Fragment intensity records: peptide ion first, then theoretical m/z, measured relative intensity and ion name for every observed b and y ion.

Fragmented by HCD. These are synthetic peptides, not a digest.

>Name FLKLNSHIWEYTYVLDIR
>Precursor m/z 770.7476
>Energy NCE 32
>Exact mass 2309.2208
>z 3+
  175.119=26 <y1>
  261.160=20 <b2>
  288.203=100 <y2>
  403.230=8 <y3>
  420.740=31 <b7++>
  477.282=8 <b8++>
  516.314=17 <y4>
  586.303=5 <y9++>
  615.382=33 <y5>
  634.843=23 <b10++>
  716.375=16 <b11++>
  778.446=37 <y6>
  840.473=20 <b7>
  848.430=6 <b13++>
  879.493=52 <y7>
  953.557=8 <b8>
  961.494=7 <y15++>
  1025.542=28 <y16++>
  1042.557=44 <y8>
  1171.599=41 <y9>
  1357.679=31 <y10>

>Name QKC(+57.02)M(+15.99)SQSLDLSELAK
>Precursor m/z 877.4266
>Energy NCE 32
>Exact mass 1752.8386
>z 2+
  147.113=63 <y1>
  218.150=93 <y2>
  257.161=13 <b2>
  331.234=57 <y3>
  417.191=36 <b3>
  460.277=28 <y4>
  547.309=63 <y5>
  660.393=82 <y6>
  749.350=27 <y13++>
  775.420=48 <y7>
  813.397=53 <y14++>
  888.504=39 <y8>
  975.536=100 <y9>
  1103.594=28 <y10>
  1190.626=55 <y11>
  1337.662=13 <y12>
  1497.692=37 <y13>

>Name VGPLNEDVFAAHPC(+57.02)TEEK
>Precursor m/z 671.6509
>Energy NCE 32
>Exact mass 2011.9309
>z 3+
  147.113=10 <y1>
  157.097=5 <b2>
  254.150=12 <b3>
  276.155=20 <y2>
  450.698=3 <y7++>
  486.216=3 <y8++>
  521.735=4 <y9++>
  595.269=24 <y10++>
  644.803=18 <y11++>
  702.317=28 <y12++>
  763.329=100 <y6>
  766.838=29 <y13++>
  823.859=75 <y14++>
  880.401=37 <y15++>
  900.388=24 <y7>
  928.928=10 <y16++>
  957.439=16 <y17++>
  971.425=22 <y8>
  1042.462=25 <y9>
  1189.531=30 <y10>
  1288.599=3 <y11>
  1403.626=4 <y12>

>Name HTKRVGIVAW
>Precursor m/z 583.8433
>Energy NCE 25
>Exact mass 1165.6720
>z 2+
  205.097=67 <y1>
  239.114=26 <b2>
  276.134=31 <y2>
  446.280=37 <b8++>
  481.798=100 <b9++>
  891.552=18 <b8>
  928.573=28 <y8>
  962.589=25 <b9>
  1029.620=28 <y9>

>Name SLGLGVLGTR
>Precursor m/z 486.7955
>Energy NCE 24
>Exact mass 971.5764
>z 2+
  175.119=1 <y1>
  201.123=32 <b2>
  258.145=34 <b3>
  276.167=1 <y2>
  301.685=1 <y6++>
  333.188=16 <y3>
  358.227=2 <y7++>
  371.229=9 <b4>
  386.737=3 <y8++>
  428.250=2 <b5>
  443.279=3 <y9++>
  446.272=26 <y4>
  527.319=3 <b6>
  545.341=10 <y5>
  602.362=76 <y6>
  640.403=1 <b7>
  697.424=1 <b8>
  715.446=11 <y7>
  772.468=100 <y8>
  885.552=1 <y9>

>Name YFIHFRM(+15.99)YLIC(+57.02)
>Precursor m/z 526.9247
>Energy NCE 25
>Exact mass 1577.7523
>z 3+
  179.048=100 <y1>
  292.133=10 <y2>
  311.139=9 <b2>
  424.223=2 <b3>
  506.247=8 <b7++>
  561.282=2 <b4>
  578.276=1 <y8++>
  587.779=56 <b8++>
  634.818=2 <y9++>
  644.321=74 <b9++>
  700.863=17 <b10++>
  708.350=4 <b5>
  708.352=4 <y10++>

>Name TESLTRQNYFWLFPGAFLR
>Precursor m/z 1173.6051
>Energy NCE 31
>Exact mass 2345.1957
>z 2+
  175.119=90 <y1>
  231.098=6 <b2>
  318.130=8 <b3>
  660.383=100 <y6>
  688.362=26 <b6>
  807.451=44 <y7>
  920.535=20 <y8>
  930.464=10 <b8>
  958.502=7 <y15++>
  1015.044=6 <y16++>
  1058.560=87 <y17++>
  1093.527=6 <b9>
  1106.615=21 <y9>
  1123.081=6 <y18++>
  1240.596=8 <b10>
  1253.683=21 <y10>
  1539.759=7 <b12>
  1686.828=7 <b13>